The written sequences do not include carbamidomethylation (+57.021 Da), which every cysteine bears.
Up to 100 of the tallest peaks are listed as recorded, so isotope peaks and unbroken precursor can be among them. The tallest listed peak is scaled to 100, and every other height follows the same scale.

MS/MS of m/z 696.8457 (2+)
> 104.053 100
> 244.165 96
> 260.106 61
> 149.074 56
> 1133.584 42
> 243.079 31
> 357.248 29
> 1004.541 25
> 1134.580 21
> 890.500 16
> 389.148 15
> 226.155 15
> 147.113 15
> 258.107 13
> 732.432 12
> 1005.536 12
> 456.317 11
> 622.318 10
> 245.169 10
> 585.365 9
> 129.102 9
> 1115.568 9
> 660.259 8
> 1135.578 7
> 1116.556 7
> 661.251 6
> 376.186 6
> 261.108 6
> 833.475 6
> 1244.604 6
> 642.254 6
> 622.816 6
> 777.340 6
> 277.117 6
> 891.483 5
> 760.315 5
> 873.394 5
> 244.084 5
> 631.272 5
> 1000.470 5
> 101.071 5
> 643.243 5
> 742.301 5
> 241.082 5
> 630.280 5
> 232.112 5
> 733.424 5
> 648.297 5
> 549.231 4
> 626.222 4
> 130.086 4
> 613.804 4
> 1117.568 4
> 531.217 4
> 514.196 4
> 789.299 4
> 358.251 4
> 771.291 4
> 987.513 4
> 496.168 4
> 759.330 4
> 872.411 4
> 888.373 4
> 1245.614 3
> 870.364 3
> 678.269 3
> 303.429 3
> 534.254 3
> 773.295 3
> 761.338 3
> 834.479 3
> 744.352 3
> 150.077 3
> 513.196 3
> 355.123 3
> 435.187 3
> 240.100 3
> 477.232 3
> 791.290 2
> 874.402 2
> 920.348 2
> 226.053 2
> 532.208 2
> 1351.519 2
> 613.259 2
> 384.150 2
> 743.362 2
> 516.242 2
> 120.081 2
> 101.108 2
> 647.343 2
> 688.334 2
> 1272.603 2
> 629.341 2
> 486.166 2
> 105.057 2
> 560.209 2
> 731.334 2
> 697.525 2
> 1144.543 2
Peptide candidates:
- MQENGTFEVLPK, 99%
Precursor error: +1.0 ppm | Matched intensity: 75% | Species: Bacillus atrophaeus | Precursor neutral mass: 1391.677 Da
Assignments:
y1: 147.113
y2: 244.165
y3: 357.248
y4: 456.317
y5: 585.365
y6: 732.432
y7: 833.475
y8: 890.500
y9: 1004.541
y10: 1133.584
b2: 260.106
b3: 389.148
b5: 560.209
b6: 661.251
y1-H2O: 129.102
y1-NH3: 130.086
y2-H2O: 226.155
y9-NH3: 987.513
y10-H2O: 1115.568
y10-NH3: 1116.556
y11-NH3: 1244.604
y11-H2O++: 622.318
b2-NH3: 243.079
b4-NH3: 486.166
b6-H2O: 643.243
b8-NH3: 920.348
a2: 232.112
precursor-NH3++: 688.334
int QE-H2O: 240.100
int QE: 258.107
int FE: 277.117
int FEV: 376.186
int GTFE: 435.187
int TFEV: 477.232
immonium Q: 101.071
immonium K: 101.108
immonium M: 104.053
immonium F: 120.081
immonium M iso1: 105.057
b2-NH3 iso1: 244.084
y2 iso1: 245.169
b2 iso1: 261.108
y3 iso1: 358.251
y11-H2O++ iso1: 622.816
y7 iso1: 834.479
y9 iso1: 1005.536
y10-NH3 iso1: 1117.568
y10 iso1: 1134.580
y10 iso2: 1135.578
y11-NH3 iso1: 1245.614

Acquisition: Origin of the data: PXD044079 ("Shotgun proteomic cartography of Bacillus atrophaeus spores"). Derived from Bacillus atrophaeus ATCC 9372. Sample conditions: strain: ATCC 9372; material: spores; extract: SDS-PAGE single band, trypsin digest. The digestion used trypsin. Note that the instrument was Q Exactive HF.